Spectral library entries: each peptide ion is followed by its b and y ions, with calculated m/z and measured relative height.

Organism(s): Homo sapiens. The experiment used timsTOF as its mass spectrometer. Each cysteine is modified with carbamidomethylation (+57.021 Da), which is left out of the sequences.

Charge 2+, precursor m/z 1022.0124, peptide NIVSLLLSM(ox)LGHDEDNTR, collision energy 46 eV
390.210 94 y3+
414.235 27 b4+
527.319 57 b5+
634.279 100 y5+
640.403 98 b6+
753.487 79 b7+
886.365 63 y7+
943.386 33 y8+
1056.470 36 y9+
1203.506 28 y10+
1290.538 65 y11+
1403.622 19 y12+

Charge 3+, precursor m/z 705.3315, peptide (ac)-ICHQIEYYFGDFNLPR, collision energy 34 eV
272.172 31 y2+
323.687 72 y5++
385.256 37 y3+
412.192 20 b6++
453.191 65 b3+
483.246 42 y8++
493.724 72 b7++
499.299 71 y4+
581.250 59 b4+
646.367 42 y5+
694.334 72 b5+
761.394 49 y6+
818.416 100 y7+
823.377 83 b6+
965.484 61 y8+
970.438 47 b15++
986.440 82 b7+
1128.547 75 y9+
1149.503 43 b8+

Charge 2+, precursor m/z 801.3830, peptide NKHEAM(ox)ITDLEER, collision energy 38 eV
243.145 34 b2+
304.162 65 y2+
380.204 59 b3+
509.247 100 b4+
546.288 24 y4+
661.315 61 y5+
727.319 66 b6+
762.363 34 y6+
840.403 65 b7+
875.447 74 y7+
1022.482 22 y8+
1056.478 28 b9+
1093.519 53 y9+
1222.562 43 y10+
1298.604 23 b11+
1359.621 28 y11+

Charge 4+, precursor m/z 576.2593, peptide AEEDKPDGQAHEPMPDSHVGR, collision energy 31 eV
232.140 21 y2+
234.638 100 y4++
278.154 33 y5++
331.209 44 y3+
384.193 37 y7++
445.157 44 b4+
449.714 33 y8++
468.268 47 y4+
498.240 53 y9++
521.228 49 b10++
555.300 40 y5+
573.251 26 b5+
589.757 71 b11++
631.291 26 y11++
654.279 53 b12++
670.304 20 b6+
670.327 63 y6+
702.805 46 b13++
759.349 20 y14++
767.379 53 y7+
768.325 26 b14++
785.331 13 b7+
816.852 23 b15++
816.863 42 y15++
865.389 11 y16++
874.365 42 b16++
898.420 20 y8+
917.881 30 b17++
970.411 18 b9+
995.473 28 y9+
1041.448 37 b10+
1064.455 21 b20++
1124.515 19 y10+

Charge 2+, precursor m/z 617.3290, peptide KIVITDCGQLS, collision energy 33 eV
219.134 17 y2+
242.186 32 b2+
341.255 52 b3+
347.193 33 y3+
454.339 37 b4+
555.386 54 b5+
564.245 32 y5+
670.413 33 b6+
679.272 25 y6+
780.319 24 y7+
830.444 26 b7+
887.466 44 b8+
893.403 30 y8+
1015.524 100 b9+
1128.608 12 b10+

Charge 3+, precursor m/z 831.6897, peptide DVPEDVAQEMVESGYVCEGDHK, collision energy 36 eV
215.103 34 b2+
284.172 10 y2+
441.198 24 b4+
456.220 16 y4+
556.225 10 b5+
576.243 19 y10++
585.263 32 y5+
640.764 28 y11++
655.293 31 b6+
726.330 27 b7+
745.293 12 y6+
755.819 22 y13++
844.362 21 y7+
884.369 40 y15++
919.888 29 y16++
969.422 21 y17++
1007.425 11 y8+
1026.936 23 y18++
1064.447 11 y9+
1091.457 40 y19++
1139.983 100 y20++
1151.479 19 y10+
1280.521 14 y11+
1510.630 17 y13+

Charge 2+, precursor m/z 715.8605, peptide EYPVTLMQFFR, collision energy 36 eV
293.113 17 b2+
322.187 62 y2+
469.256 35 y3+
489.234 14 b4+
590.282 32 b5+
597.314 44 y4+
728.355 100 y5+
841.439 15 y6+
942.487 82 y7+
962.465 17 b8+
1041.555 31 y8+
1138.608 74 y9+

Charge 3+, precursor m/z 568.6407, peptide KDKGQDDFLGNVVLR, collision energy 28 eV
244.129 23 b2+
288.203 14 y2+
300.695 38 y5++
387.271 30 y3+
394.183 22 b7++
459.282 33 y8++
467.717 46 b8++
486.340 25 y4+
524.259 56 b9++
552.770 43 b10++
557.304 19 b5+
600.383 21 y5+
609.791 52 b11++
657.404 100 y6+
659.325 14 b12++
672.331 10 b6+
708.859 28 b13++
770.488 75 y7+
787.358 25 b7+
788.410 29 y14++
917.557 30 y8+
934.427 18 b8+
1047.510 19 b9+
1104.532 17 b10+

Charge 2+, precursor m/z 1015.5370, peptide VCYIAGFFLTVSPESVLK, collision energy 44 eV
536.254 54 b4+
575.340 100 y5+
607.291 39 b5+
672.393 73 y6+
759.425 32 y7+
811.381 66 b7+
858.493 44 y8+
958.449 30 b8+
959.541 25 y9+
1072.625 41 y10+
1219.693 36 y11+
1271.649 44 b11+
1366.762 56 y12+
1423.783 28 y13+

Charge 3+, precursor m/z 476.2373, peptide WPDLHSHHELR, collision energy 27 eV
277.656 41 y4++
284.139 38 b2+
417.246 42 y3+
458.231 29 y7++
514.773 57 y8++
554.305 26 y4+
572.286 27 y9++
620.813 100 y10++
649.309 53 b5+
691.363 21 y5+
736.341 15 b6+
778.395 34 y6+
915.454 38 y7+
1143.565 15 y9+

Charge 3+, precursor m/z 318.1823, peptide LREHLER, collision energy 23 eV
209.126 81 y3++
304.162 70 y2+
399.235 42 b3+
417.246 51 y3+
420.228 100 y6++
536.294 57 b4+
554.305 51 y4+
683.347 46 y5+

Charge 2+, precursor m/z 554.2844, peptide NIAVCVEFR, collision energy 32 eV
299.171 21 b3+
550.298 54 y4+
657.339 23 b6+
710.329 67 y5+
809.397 55 y6+
880.435 100 y7+
993.519 36 y8+